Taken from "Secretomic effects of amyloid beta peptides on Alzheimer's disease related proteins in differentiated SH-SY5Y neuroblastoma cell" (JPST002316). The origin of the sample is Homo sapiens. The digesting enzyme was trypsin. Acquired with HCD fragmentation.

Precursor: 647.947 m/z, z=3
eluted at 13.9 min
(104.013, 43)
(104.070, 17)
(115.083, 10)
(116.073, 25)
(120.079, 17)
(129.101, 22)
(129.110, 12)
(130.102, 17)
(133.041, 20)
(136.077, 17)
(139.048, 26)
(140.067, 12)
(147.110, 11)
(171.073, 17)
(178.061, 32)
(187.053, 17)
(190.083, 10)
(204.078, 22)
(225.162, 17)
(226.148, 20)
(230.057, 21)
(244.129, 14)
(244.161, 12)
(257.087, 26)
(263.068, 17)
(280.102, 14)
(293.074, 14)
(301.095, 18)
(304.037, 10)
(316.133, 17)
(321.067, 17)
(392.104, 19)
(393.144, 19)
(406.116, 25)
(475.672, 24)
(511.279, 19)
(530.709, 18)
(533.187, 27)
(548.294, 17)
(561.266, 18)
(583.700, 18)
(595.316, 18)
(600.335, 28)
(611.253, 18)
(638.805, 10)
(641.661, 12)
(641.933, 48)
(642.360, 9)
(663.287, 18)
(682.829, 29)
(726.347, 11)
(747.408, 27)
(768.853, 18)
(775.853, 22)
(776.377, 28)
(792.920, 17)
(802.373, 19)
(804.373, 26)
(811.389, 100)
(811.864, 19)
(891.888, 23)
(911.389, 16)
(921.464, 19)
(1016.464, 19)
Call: C[Carbamidomethyl]C[Carbamidomethyl]AADDKEAC[Propionamide]FAVEGPK
Match probability: 85%
PTMs: carbamidomethylation on C1, carbamidomethylation on C2 and propionamide on C10
Elemental formula: C79H124N22O29S3
Bonds covered: 9 of 16
Source protein: Albumin (ALB, P02769)
Measured neutral mass: 1940.819 Da
Stretches of unproven order: A4-D5, D6-K7, A12-G15, P16-K17
Assigned peaks: 244.161 = y2; 600.335 = y6; 747.408 = y7; 921.464 = y8; 561.266 = y10(2+); 682.829 = y12(2+); 775.853 = y14(2+); 811.389 = y15(2+); 321.067 = b2; 392.104 = b3; 475.672 = b8(2+); 129.101 = y1-H2O; 511.279 = y5-H2O; 802.373 = y15-H2O(2+); 133.041 = a1; 293.074 = a2; 641.933 = precursor-H2O(3+); 120.079 = imm. F